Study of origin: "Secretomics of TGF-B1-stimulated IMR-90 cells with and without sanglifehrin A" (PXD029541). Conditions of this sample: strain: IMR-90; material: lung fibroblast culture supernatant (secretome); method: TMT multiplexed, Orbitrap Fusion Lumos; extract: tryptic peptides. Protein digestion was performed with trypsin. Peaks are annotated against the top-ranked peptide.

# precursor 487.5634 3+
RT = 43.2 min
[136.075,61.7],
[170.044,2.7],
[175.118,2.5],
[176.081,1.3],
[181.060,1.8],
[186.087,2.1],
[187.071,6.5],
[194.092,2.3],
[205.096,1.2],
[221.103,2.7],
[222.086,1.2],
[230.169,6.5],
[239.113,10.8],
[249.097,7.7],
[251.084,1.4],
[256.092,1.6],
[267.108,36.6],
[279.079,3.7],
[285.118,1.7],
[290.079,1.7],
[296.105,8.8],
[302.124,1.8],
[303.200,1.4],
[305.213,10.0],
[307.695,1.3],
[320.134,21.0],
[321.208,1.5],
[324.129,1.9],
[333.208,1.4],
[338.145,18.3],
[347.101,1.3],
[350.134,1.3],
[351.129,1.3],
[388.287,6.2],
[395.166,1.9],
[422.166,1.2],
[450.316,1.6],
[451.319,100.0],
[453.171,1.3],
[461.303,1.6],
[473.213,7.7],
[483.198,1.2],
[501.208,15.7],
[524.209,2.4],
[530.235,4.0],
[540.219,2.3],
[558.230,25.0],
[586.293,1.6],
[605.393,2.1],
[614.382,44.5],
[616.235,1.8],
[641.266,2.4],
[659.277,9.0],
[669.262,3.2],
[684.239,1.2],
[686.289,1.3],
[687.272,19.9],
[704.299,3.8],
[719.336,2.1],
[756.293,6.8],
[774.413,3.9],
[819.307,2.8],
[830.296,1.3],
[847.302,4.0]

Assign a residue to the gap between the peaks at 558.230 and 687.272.
The interval measures 129.042 and matches glutamate (E), residue mass 129.043.

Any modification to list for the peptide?
Yes. Modification entry: carbamidomethylation on C7 and a TMTpro tag on K9.

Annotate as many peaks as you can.
y1 at 451.319; y2 at 614.382; y2^2 at 307.695; y3 at 774.413; b2 at 267.108; b3 at 338.145; b4 at 501.208; b5 at 558.230; b6 at 687.272; b7 at 847.302; b2-H2O at 249.097; b3-H2O at 320.134; b4-H2O at 483.198; b5-H2O at 540.219; b6-H2O at 669.262; a2 at 239.113; a4 at 473.213; a5 at 530.235; a6 at 659.277; a7 at 819.307; int(GE) at 187.071; int(EC(+57.02)) at 290.079; int(GEC(+57.02)) at 347.101; int(YGE) at 350.134; imm Y at 136.075; cleaved tag at 305.213

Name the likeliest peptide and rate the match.
HEAYGEC(+57.02)YK(+304.21)
Confidence in the match: 99%
Runners-up: -

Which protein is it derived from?
Collagen alpha-2(VI) chain (COL6A2, P12110), residues 240 to 248.

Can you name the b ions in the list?
b2, b3, b4, b5, b6 and b7.